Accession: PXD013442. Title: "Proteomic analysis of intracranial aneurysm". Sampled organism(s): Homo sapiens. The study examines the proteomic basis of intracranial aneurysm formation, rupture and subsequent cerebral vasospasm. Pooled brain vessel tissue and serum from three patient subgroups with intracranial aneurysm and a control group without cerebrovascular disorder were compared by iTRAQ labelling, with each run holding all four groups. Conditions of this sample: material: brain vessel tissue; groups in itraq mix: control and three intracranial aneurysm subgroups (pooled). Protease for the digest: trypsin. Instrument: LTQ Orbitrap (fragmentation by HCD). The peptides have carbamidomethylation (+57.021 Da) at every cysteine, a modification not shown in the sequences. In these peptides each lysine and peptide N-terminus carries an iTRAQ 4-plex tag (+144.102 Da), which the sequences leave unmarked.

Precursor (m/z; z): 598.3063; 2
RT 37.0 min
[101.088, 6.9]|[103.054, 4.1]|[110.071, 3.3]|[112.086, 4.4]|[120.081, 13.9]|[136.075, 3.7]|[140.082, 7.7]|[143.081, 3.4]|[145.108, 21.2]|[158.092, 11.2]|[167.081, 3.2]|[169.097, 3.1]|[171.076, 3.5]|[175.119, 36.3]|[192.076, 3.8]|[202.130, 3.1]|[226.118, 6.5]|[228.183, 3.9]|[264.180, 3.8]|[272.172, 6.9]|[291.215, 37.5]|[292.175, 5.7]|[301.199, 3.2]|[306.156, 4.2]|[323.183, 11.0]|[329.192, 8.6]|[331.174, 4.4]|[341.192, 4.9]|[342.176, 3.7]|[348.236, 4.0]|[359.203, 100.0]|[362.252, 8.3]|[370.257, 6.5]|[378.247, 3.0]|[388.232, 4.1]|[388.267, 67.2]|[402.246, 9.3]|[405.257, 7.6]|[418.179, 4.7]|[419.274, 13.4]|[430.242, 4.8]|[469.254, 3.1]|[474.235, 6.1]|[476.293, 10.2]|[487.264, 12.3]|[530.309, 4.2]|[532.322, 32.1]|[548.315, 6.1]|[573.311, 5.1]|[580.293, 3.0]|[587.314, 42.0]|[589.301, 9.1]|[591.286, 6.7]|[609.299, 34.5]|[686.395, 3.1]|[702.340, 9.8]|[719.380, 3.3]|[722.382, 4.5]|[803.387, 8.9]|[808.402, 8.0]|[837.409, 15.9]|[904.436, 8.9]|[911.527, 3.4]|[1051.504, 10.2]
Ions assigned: 175.12 is y1, 272.17 is y2, 359.20 is y3, 474.24 is y4, 587.31 is y5, 702.34 is y6, 803.39 is y7, 904.44 is y8, 292.18 is b1, 609.30 is b4, 722.38 is b5, 837.41 is b6, 158.09 is y1-NH3, 341.19 is y3-H2O, 342.18 is y3-NH3, 591.29 is b4-H2O, 264.18 is a1, 589.30 is parent-H2O++, 112.09 is imm. R-NH3, 120.08 is imm. F, 145.11 is intact tag
Peptide call: FTTDLDSPR - confident, 99%
Modified residues: only the fixed ones
Matched intensity: 50%
Bonds covered: 8 of 8
Source protein: Tenascin (TNC, P24821)
Measured neutral mass: 1194.598 Da